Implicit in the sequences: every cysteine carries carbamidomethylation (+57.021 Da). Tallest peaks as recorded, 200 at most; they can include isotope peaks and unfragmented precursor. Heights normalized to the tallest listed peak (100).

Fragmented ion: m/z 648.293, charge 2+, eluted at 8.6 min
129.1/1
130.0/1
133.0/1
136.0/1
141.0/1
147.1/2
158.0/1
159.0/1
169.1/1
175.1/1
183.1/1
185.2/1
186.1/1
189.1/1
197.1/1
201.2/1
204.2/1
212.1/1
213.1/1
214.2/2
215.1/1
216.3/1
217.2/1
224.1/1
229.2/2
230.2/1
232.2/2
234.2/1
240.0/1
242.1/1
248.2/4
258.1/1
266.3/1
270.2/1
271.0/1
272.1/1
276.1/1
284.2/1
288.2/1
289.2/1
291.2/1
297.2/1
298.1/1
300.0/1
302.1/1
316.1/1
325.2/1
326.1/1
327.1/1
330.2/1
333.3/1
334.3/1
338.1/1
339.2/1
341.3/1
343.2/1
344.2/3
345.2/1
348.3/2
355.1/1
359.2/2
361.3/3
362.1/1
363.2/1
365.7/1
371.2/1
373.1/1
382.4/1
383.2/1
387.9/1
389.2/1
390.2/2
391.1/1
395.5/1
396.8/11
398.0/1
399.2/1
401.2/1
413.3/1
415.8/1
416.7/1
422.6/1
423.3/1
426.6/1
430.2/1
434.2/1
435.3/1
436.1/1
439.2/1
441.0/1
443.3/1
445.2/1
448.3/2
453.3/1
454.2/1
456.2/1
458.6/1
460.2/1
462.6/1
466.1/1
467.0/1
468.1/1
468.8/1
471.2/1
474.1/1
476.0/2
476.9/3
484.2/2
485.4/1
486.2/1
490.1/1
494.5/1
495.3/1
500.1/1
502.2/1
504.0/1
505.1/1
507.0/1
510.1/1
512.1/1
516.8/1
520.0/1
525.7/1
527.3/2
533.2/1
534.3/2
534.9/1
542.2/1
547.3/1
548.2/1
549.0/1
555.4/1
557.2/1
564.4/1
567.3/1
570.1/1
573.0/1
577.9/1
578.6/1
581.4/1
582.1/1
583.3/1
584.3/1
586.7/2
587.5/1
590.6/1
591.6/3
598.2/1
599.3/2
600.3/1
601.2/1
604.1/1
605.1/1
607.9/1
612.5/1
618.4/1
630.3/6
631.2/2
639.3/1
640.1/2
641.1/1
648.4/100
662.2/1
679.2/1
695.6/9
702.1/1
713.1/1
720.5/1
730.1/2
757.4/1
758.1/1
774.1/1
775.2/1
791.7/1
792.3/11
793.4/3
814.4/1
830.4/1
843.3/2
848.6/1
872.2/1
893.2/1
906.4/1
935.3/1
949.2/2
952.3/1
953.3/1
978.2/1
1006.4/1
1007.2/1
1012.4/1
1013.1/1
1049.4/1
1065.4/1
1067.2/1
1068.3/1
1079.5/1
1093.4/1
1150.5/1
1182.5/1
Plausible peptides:
  LDDCPPAHTNR (almost certain, 99%)
Modified residues: only the fixed ones
Molecular formula: C52H82N18O19S
Theoretical neutral mass: 1294.5724 Da
Cleavages seen: 8 of 10
Protein match: Rho GTPase-activating protein 21 (ARHGAP21, Q5T5U3)
Protein positions: 1149-1159
Neutral mass: 1294.571 Da
Residues the ladder does not order: P6-A7, T9-N10
Annotated peaks: y1 at 175.1, a2 at 201.2, b2 at 229.2, b3-H2O at 326.1, b3 at 344.2, y6²⁺ at 348.3, y3 at 390.2, y7²⁺ at 396.8, y8²⁺ at 476.9, y4 at 527.3, y9²⁺ at 534.3, b5-H2O at 583.3, b5-H2O isotope at 584.3, b5 at 601.2, parent-H2O²⁺ at 639.3, y6 at 695.6, y7 at 792.3, y7 isotope at 793.4, b8 at 906.4, y10 at 1182.5

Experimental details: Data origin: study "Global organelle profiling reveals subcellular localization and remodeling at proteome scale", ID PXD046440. The study's record names Homo sapiens and Human coronavirus OC43. The study maps the subcellular location of human proteins by immuno-capture of organelles and subcellular structures from HEK293 cells carrying CRISPR-introduced endogenous tags, followed by mass spectrometry. It also profiles how protein localization changes after infection with coronavirus OC43. A centrifugation-based nuclear/organelle/cytosol fractionation complements the immunoprecipitations. Recorded for this sample: strain: HEK293; material: cells. The peptides result from digestion with trypsin. MS2 spectra: HCD, acquired on Orbitrap Fusion Lumos. Fragment m/z values are accurate only to about 0.5.